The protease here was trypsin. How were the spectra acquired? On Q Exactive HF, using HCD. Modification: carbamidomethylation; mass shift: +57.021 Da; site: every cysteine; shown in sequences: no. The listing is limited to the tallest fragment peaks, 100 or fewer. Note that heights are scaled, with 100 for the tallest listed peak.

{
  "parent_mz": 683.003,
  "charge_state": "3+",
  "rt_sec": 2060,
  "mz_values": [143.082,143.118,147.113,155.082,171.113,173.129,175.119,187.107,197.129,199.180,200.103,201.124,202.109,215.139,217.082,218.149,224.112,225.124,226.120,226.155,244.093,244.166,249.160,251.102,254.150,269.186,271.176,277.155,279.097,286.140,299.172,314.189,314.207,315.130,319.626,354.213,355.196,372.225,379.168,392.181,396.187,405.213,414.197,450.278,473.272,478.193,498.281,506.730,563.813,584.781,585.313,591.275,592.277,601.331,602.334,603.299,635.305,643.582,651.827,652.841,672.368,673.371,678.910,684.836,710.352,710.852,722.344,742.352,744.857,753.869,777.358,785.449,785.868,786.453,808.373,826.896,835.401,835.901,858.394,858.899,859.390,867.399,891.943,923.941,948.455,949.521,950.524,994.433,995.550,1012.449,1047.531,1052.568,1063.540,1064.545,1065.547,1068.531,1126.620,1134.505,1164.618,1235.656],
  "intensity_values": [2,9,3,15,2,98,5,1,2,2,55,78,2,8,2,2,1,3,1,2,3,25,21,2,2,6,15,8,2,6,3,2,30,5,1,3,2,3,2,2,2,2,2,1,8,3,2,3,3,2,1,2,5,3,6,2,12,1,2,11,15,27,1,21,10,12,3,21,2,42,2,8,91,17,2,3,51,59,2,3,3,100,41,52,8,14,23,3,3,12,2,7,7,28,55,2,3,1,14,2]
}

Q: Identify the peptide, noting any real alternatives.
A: SLLYSDVTRPGGNM[Oxidation]YTTR
Conf.: secure
Not ruled out: none in contention

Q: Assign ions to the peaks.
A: internal-PG = 155.082, a2 = 173.129, y1 = 175.119, b2 = 201.124, internal-LY-CO = 249.160, internal-YS = 251.102, internal-LY = 277.155, b3 = 314.207, y6-H2O++ = 392.181, y9++ = 506.730, y10++ = 584.781, y11++ = 635.305, y12-CH4SO++ = 652.841, y12++ = 684.836, y13-CH4SO++ = 710.352, y13-CH4SO++ M+1 = 710.852, y13++ = 742.352, y14-CH4SO++ = 753.869, y14-NH3++ = 777.358, y14++ = 785.868, b15-H2O++ = 826.896, y15-CH4SO++ = 835.401, b15++ = 835.901, y15++ = 867.399, y16-CH4SO++ = 891.943, y16++ = 923.941, y9-CH4SO = 948.455, y9 = 1012.449

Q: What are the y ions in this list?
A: y1, y9, y10, y11, y12, y13, y14, y15 and y16.

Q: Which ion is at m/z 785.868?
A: m/z 785.868 corresponds to y14++, i.e. the last 14 residues (SDVTRPGGNMYTTR), charge 2+.

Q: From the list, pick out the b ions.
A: b2, b3 and b15.

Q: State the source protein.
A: Allophycocyanin beta chain (apcB, Q01952), residues 59 to 76.